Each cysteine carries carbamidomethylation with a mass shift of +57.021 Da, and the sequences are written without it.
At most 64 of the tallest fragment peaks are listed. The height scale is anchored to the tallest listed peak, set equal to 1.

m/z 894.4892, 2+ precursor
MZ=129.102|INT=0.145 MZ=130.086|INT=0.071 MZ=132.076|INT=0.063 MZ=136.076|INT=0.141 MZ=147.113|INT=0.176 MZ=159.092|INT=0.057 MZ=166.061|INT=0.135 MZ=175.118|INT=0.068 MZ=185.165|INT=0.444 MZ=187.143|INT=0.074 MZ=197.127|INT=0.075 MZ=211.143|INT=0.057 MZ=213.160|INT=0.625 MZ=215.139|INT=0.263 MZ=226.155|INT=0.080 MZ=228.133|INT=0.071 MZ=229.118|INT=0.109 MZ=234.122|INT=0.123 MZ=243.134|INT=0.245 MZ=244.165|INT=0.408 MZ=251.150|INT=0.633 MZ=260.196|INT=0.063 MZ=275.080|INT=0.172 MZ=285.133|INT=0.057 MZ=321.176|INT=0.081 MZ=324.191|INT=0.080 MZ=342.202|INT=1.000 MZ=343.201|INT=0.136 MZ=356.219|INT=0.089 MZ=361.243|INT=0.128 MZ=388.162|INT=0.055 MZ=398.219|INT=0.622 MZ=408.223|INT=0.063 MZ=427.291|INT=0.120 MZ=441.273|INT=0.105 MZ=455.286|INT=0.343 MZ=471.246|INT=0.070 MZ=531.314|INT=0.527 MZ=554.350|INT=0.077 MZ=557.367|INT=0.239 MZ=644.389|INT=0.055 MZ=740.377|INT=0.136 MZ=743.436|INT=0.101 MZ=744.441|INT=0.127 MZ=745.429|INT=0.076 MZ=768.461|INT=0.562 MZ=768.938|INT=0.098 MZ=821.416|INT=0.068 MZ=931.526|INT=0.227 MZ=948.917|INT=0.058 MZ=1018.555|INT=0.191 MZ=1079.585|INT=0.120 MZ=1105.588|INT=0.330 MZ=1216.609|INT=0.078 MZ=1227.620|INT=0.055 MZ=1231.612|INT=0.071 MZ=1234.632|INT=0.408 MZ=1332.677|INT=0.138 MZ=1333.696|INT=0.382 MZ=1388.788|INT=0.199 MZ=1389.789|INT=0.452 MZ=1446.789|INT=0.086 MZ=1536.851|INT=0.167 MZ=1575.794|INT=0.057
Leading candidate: VLEIVESSYPNPVTIK
Est. probability: 99%
Alternative assignments: none
Modified residues: none | Calculated mass: 1786.9717 Da | Backbone bonds with an ion: 12 of 15 | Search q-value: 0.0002 | Source protein: Winged helix-turn-helix domain-containing protein (PSYICH_LOCUS12359, A0A9P0GDE2) | Location: 185-200 | Measured neutral mass: 1786.964 Da
Identified fragments: 129.102 [y1-18]; 130.086 [y1-17]; 136.076 [imm. Y]; 147.113 [y1]; 185.165 [a2]; 187.143 [internal TI-28]; 197.127 [internal PV]; 213.160 [b2]; 215.139 [internal TI]; 229.118 [internal VE]; 243.134 [internal LE]; 260.196 [y2]; 324.191 [b3-18]; 342.202 [b3]; 356.219 [internal LEI]; 361.243 [y3]; 408.223 [internal PNPV]; 427.291 [a4]; 455.286 [b4]; 471.246 [internal EIVE]; 554.350 [b5]; 557.367 [y5]; 768.461 [y7]; 931.526 [y8]; 1018.555 [y9]; 1105.588 [y10]; 1216.609 [y11-18]; 1231.612 [b11]; 1234.632 [y11]; 1333.696 [y12]; 1446.789 [y13]

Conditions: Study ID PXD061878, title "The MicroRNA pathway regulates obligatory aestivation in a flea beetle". The sample under study is from Psylliodes chrysocephalus. Recorded for this sample: material: whole body, adult females (pool of 4). The protease here was trypsin. Fragmentation by HCD; spectra measured on Q Exactive.